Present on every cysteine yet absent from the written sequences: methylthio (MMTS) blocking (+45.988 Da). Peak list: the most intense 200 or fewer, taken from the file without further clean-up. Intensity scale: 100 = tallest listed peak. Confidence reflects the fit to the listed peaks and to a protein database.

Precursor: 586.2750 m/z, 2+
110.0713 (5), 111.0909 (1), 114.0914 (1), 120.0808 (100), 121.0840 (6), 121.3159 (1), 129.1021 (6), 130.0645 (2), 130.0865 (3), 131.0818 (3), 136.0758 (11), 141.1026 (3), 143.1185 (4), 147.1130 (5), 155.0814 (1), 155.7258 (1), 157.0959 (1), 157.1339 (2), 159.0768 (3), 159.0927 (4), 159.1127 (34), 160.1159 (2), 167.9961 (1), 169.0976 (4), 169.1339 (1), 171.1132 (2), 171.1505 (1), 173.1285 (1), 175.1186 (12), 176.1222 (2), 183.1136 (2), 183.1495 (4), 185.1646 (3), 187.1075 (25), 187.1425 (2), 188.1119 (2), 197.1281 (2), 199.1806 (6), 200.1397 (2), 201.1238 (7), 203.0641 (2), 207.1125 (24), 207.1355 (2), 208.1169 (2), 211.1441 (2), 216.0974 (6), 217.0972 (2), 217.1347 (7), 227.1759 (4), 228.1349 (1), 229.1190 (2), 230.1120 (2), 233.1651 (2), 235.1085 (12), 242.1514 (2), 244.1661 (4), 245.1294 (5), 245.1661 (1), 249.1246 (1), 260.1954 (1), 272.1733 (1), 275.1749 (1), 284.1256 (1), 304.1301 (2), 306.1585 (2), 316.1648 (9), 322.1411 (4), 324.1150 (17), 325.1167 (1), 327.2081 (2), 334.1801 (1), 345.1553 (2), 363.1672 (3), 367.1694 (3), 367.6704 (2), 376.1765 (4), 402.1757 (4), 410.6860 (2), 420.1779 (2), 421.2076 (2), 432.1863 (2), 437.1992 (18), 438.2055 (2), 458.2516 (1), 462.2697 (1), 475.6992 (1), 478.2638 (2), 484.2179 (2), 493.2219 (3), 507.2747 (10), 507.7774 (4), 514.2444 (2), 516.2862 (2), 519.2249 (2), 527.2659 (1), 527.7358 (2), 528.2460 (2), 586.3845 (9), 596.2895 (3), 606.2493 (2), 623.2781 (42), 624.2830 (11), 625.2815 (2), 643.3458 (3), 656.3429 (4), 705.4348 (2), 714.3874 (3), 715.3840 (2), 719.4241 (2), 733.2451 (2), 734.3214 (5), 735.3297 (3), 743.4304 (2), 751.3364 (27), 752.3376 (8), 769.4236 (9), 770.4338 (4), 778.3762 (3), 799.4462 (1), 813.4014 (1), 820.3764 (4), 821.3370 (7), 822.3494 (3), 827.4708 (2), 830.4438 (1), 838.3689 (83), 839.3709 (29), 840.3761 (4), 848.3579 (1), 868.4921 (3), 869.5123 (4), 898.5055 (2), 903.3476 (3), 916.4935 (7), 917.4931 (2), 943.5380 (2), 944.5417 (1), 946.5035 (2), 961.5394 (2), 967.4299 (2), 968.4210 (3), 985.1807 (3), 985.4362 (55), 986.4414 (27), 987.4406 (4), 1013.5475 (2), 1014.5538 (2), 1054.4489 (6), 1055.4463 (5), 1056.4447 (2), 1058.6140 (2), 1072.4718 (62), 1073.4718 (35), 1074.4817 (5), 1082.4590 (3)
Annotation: 175.1186: y1 +R | 324.1150: y2 +C | 437.1992: y3 +L | 623.2781: y4 +W | 751.3364: y5 +Q | 838.3689: y6 +S | 985.4362: y7 +F | 493.2219: y7(2+) | 1072.4718: y8 +S | 187.1075: b2 +VS | 421.2076: b4 +FS | 606.2493: y4-NH3 | 821.3370: y6-NH3 | 410.6860: y6-H2O(2+) | 967.4299: y7-H2O | 484.2179: y7-H2O(2+) | 1054.4489: y8-H2O | 527.7358: y8-H2O(2+) | 169.0976: b2-H2O | 316.1648: b3-H2O | 159.1127: a2 | 207.1125: internal-SF-CO | 216.0974: internal-SQ | 217.0972: internal-SF-H2O | 235.1085: internal-SF | 304.1301: internal-SFS-H2O | 322.1411: internal-SFS | 345.1553: internal-FSQ-H2O | 363.1672: internal-FSQ | 402.1757: internal-SQW | 120.0808: Imm-F | 159.0927: Imm-W | 121.0840: Imm-F 13C | 160.1159: a2 13C | 176.1222: y1 13C | 188.1119: b2 13C | 208.1169: internal-SF-CO 13C | 325.1167: y2 13C | 438.2055: y3 13C | 624.2830: y4 13C | 625.2815: y4 13C2 | 752.3376: y5 13C | 839.3709: y6 13C | 840.3761: y6 13C2 | 986.4414: y7 13C | 987.4406: y7 13C2 | 1055.4463: y8-H2O 13C | 1056.4447: y8-H2O 13C2 | 1073.4718: y8 13C | 1074.4817: y8 13C2
Proposed peptide: VSFSQWLCR (0.99)
Elemental formula: C52H78N14O13S2; Calculated monoisotopic mass: 1170.5314 Da; Intensity explained: 72%; Cleavages seen: 8 of 8; From protein: FAD-linked sulfhydryl oxidase ALR (Gfer, Q63042); Protein positions: 157-165; Neutral mass: 1170.535 Da; Order taken from the database: none

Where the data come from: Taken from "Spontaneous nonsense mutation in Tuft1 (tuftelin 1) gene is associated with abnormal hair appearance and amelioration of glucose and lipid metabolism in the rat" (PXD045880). The sample comes from Rattus norvegicus. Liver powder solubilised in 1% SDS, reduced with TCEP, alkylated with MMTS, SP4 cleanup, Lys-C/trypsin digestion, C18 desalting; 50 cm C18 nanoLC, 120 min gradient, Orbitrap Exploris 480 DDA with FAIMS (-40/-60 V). The sample: strain: BXH6 recombinant inbred; material: liver; genotype: wild type. The digesting enzyme was trypsin. Instrument and fragmentation method: Orbitrap Exploris 480, HCD.